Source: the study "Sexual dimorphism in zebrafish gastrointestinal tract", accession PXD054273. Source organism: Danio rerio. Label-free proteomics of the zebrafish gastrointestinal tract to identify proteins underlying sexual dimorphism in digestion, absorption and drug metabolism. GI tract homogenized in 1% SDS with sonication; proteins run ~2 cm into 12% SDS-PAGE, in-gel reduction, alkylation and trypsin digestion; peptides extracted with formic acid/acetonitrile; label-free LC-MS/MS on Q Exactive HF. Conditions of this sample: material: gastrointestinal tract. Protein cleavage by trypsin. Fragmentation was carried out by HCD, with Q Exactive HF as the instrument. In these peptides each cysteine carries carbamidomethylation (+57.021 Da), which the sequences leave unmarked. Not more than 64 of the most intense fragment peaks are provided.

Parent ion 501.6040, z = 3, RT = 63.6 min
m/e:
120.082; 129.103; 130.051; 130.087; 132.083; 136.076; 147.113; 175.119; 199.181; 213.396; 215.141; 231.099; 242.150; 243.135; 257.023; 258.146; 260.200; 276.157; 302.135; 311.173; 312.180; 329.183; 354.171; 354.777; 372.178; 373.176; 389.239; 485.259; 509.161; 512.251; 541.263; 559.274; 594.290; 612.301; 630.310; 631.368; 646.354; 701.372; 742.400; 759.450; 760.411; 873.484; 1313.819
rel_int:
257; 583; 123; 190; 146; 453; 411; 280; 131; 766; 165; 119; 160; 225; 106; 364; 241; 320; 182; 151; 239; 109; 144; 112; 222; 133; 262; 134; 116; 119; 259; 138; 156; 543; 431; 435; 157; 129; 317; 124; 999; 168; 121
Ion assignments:
- y1-H2O, 129.103
- y1-NH3, 130.087
- y1, 147.113
- int IE-CO, 215.141
- int TE, 231.099
- int IE, 243.135
- b2, 258.146
- y2, 276.157
- int TEA, 302.135
- int IEE, 372.178
- y3, 389.239
- int IEEL, 485.259
- b5-H2O, 541.263
- b5, 559.274
- b6-H2O, 612.301
- b6, 630.310
- y5, 631.368
- y6-H2O, 742.400
- y6, 760.411
Hits:
1. EKTEAAIEELLEK (prob. 99%)
Modified residues: none
Elemental formula: C65H111N15O25
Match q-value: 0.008
Protein: Surfactant protein Bb (sftpbb, B8JK19)
Protein's organism: Danio rerio